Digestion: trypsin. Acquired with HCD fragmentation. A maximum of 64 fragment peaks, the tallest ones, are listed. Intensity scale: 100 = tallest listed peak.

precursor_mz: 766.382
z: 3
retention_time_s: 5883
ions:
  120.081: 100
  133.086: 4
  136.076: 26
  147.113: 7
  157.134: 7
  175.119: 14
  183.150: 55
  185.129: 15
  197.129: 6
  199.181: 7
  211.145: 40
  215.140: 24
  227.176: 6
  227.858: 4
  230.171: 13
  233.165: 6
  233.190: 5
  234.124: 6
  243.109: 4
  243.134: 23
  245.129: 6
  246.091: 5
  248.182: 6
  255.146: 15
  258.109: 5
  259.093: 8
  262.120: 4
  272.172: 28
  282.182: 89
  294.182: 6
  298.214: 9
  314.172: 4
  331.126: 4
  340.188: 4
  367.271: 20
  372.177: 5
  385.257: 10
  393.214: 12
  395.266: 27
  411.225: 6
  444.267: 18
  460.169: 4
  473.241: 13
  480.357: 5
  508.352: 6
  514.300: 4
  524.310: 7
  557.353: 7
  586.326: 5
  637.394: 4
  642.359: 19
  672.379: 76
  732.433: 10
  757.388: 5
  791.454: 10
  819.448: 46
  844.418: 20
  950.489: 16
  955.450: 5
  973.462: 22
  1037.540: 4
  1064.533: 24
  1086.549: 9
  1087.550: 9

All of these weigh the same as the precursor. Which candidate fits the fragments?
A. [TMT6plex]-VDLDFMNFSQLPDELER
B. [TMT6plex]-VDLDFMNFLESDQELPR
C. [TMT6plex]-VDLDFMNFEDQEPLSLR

The answer is B. Matching the b and y ions to the spectrum gives 8 for A, 15 for B and 8 for C.

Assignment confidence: high
What each peak is: {"F immonium": 120.081, "y1": 175.119, "internal LP-28": 183.150, "internal LP": 211.145, "internal LE-28": 215.140, "whole tag": 230.171, "internal NF-28": 234.124, "internal LE": 243.134, "internal MN": 246.091, "y2-17": 255.146, "internal QE": 258.109, "internal NF": 262.120, "y2": 272.172, "internal SDQ": 331.126, "internal ELP": 340.188, "y3": 385.257, "b2": 444.267, "internal ESDQ": 460.169, "y4": 514.300, "b3": 557.353, "y5": 642.359, "b4": 672.379, "y6": 757.388, "a5": 791.454, "b5": 819.448, "y7": 844.418, "b6": 950.489, "y8-18": 955.450, "y8": 973.462, "b7": 1064.533, "y9": 1086.549, "y9 13C": 1087.550}